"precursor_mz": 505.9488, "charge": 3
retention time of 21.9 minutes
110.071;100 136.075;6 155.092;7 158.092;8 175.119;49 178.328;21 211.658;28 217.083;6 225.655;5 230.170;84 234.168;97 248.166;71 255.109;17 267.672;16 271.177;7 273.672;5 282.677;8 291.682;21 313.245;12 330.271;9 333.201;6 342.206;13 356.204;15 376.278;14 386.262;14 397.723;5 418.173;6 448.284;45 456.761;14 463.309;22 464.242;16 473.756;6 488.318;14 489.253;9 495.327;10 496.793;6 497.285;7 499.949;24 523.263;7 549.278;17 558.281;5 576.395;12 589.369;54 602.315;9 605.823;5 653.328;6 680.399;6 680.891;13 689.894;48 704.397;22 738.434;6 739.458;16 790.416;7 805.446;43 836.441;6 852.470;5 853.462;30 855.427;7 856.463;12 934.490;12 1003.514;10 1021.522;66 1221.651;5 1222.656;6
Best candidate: HK[+229.1629]SETDTSLIR [secure, 99%]
Formula: C61[13C]4H111N18[15N]O22; Error: -0.7 ppm; Share of listed intensity explained: 58%; Organism: Homo sapiens
Explained peaks:
110.071  H immonium
158.092  y1-NH3
175.119  y1
217.083  int. SE
230.170  whole tag
248.166  b2++
271.177  y2-NH3
282.677  b3-H2O++
291.682  b3++
356.204  b4++
397.723  b5-H2O++
464.242  b6++
488.318  y4
495.327  b2
499.949  precursor-H2O+++
549.278  b8-H2O++
558.281  b8++
589.369  y5
605.823  b9-H2O++
680.891  y10-H2O++
689.894  y10++
704.397  y6
805.446  y7
934.490  y8
1003.514  y9-H2O
1021.522  y9

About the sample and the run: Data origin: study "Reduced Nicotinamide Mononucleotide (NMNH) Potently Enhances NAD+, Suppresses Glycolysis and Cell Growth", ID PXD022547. Sample: Homo sapiens. Recorded for this sample: material: cultured cells. The proteins had been digested by trypsin. Acquisition: HCD on Orbitrap Fusion Lumos.